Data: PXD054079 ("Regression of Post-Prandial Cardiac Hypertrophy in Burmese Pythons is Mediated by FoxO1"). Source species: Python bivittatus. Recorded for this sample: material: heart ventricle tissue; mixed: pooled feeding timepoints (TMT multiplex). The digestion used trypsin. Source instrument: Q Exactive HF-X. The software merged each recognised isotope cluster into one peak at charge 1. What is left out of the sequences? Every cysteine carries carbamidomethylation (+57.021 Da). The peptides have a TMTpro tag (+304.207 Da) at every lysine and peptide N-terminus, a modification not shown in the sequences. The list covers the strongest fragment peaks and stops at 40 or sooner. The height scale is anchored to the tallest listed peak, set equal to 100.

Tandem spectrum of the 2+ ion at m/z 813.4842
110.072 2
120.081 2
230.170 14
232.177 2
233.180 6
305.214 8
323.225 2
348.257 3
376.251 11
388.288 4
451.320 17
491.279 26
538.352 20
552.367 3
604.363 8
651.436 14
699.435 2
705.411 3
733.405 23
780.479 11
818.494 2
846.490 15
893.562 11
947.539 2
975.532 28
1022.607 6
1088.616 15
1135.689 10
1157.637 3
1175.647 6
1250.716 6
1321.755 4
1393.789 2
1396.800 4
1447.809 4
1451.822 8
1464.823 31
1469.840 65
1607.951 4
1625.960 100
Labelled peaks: tag ion = 305.214, a1 = 348.257, b1 = 376.251, y1 = 451.320, b2 = 491.279, y2 = 538.352, b3 = 604.363, y3 = 651.436, a4 = 705.411, b4 = 733.405, y4 = 780.479, a5 = 818.494, b5 = 846.490, y5 = 893.562, a6 = 947.539, b6 = 975.532, y6 = 1022.607, b7 = 1088.616, y7 = 1135.689, b8-H2O = 1157.637, b8 = 1175.647, y8 = 1250.716, p = 1625.960
Rank 1: ADLELELSK, probability 99%
PTMs: only the fixed ones | Monoisotopic mass: 1624.9533 Da | Error: +0.3 ppm | Matched intensity: 68% | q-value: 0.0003 | Taxon: Python bivittatus | Stretches of unproven order: none